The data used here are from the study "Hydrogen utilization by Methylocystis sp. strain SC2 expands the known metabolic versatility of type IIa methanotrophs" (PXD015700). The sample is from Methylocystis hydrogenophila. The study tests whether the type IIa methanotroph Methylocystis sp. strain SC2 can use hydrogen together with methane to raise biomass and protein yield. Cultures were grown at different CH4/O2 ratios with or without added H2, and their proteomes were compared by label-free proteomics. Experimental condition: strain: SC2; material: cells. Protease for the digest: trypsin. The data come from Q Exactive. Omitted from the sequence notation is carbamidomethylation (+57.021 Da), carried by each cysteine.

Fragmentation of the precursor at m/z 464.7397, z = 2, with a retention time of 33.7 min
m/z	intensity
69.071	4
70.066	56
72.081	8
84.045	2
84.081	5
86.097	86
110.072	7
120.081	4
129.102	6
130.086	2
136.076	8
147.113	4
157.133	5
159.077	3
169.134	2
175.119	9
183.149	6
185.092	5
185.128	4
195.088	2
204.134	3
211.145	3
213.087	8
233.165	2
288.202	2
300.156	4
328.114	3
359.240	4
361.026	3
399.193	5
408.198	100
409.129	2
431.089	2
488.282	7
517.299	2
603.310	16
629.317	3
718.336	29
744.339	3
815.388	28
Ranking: {"IPDDEALR": "99%"}
Theoretical neutral mass: 927.4662 Da
Mass error: -1.4 ppm
Matched intensity: 83%
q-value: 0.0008
Observed mass: 927.465 Da
Assignments: y7^2+ = 408.198 | Imm-L/I = 86.097 | Imm-P = 70.066 | y6 = 718.336 | y7 = 815.388 | y5 = 603.310 | y1 = 175.119 | internal-PD = 213.087 | y4 = 488.282 | a2 = 183.149 | internal-PD-CO = 185.092 | internal-AL-CO = 157.133 | y7-H2O^2+ = 399.193 | y3 = 359.240 | internal-AL = 185.128 | internal-PDD = 328.114 | b2 = 211.145 | Imm-E-H2O = 84.045 | y2 = 288.202